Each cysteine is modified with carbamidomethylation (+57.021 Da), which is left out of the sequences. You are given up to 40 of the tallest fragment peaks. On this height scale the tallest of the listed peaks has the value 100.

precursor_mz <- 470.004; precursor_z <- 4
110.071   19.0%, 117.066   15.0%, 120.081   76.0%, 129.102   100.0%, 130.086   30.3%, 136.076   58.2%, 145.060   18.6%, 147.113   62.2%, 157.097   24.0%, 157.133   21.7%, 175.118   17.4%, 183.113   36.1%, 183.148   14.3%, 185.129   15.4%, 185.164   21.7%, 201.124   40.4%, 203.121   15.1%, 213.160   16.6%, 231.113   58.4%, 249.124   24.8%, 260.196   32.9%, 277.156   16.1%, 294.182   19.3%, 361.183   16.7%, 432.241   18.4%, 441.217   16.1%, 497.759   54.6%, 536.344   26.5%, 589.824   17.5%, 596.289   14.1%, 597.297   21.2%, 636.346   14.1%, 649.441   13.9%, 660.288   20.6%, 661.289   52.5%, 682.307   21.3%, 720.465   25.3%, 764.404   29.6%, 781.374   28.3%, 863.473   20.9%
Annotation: 117.066 -> a2, 129.102 -> y1-18, 130.086 -> y1-17, 136.076 -> imm(Y), 145.060 -> b2, 147.113 -> y1, 260.196 -> y2, 536.344 -> y4, 720.465 -> y6
Putative peptide: SGEQERKNPMALYILK 90%
Elemental formula: C82H137N23O25S; Calculated mass: 1875.9877 Da; Cleavages seen: 5 of 15; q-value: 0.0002

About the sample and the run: The study's record names Homo sapiens and Mus musculus. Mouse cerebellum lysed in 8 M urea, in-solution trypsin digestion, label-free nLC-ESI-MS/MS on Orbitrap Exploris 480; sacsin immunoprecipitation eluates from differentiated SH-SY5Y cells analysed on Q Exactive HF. The sample: strain: C57BL/6; material: cerebellum; genotype: wild type; extract: whole tissue lysate (8 M urea); method: Orbitrap Exploris 480. Enzyme: trypsin. Fragmented using HCD.